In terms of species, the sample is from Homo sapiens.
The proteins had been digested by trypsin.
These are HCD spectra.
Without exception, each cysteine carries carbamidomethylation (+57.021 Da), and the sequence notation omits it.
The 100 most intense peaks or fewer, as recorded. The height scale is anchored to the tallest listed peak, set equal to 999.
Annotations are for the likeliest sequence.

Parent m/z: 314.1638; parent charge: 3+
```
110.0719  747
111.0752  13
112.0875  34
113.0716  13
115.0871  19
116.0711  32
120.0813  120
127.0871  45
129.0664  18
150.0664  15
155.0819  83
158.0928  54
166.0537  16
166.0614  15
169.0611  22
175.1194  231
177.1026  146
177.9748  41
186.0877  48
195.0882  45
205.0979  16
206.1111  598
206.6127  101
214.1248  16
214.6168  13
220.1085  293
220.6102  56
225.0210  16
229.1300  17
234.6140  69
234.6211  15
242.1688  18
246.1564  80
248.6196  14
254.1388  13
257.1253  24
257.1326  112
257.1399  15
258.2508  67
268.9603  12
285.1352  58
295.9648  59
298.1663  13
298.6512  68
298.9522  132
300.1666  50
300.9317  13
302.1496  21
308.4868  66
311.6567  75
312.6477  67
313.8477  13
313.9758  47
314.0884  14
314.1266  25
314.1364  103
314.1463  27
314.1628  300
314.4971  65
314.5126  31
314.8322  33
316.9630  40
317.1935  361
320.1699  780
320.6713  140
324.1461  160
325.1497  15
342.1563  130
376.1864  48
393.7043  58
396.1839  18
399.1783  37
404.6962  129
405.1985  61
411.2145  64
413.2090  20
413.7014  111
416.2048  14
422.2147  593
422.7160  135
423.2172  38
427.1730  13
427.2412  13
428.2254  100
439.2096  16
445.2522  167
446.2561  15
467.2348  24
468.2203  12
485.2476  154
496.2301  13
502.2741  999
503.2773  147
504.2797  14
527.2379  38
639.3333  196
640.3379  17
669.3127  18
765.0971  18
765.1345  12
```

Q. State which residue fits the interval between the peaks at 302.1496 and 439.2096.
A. Between the peaks lies a gap of 137.0600, matching histidine (H), for which the residue mass is 137.0589.

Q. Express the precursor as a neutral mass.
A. The m/z less the proton mass (1.00728), all multiplied by 3, is 939.470 Da.

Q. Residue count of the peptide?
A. A total of 9 residues.

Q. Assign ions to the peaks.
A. 175.1194 -> y1; 246.1564 -> y2; 317.1935 -> y3; 445.2522 -> y4; 502.2741 -> y5; 639.3333 -> y6; 320.1699 -> y6++; 393.7043 -> y7++; 422.2147 -> y8++; 155.0819 -> b2; 302.1496 -> b3; 439.2096 -> b4; 220.1085 -> b4++; 496.2301 -> b5; 248.6196 -> b5++; 158.0928 -> y1-NH3; 229.1300 -> y2-NH3; 300.1666 -> y3-NH3; 427.2412 -> y4-H2O; 428.2254 -> y4-NH3; 214.6168 -> y4-NH3++; 485.2476 -> y5-NH3; 311.6567 -> y6-NH3++; 413.7014 -> y8-NH3++; 127.0871 -> a2; 411.2145 -> a4; 308.4868 -> parent-NH3+++; 314.1628 -> parent+++; 177.1026 -> int(GF-CO); 186.0877 -> int(GQ); 195.0882 -> int(HG); 205.0979 -> int(GF); 257.1253 -> int(GQA); 257.1399 -> int(FH-CO); 285.1352 -> int(FH); 342.1563 -> int(GFH); 399.1783 -> int(GFHG); 110.0719 -> imm. H; 112.0875 -> imm. R-NH3; 120.0813 -> imm. F; 111.0752 -> imm. H isotope; 220.6102 -> b4++ isotope; 314.4971 -> parent+++ isotope; 314.8322 -> parent+++ 2nd isotope; 320.6713 -> y6++ isotope; 422.7160 -> y8++ isotope; 423.2172 -> y8++ 2nd isotope; 446.2561 -> y4 isotope; 503.2773 -> y5 isotope; 504.2797 -> y5 2nd isotope; 640.3379 -> y6 isotope

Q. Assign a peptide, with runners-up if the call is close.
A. PGFHGQAAR, confident

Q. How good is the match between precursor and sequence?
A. Theoretical m/z 314.1631; mass error +2.2 ppm.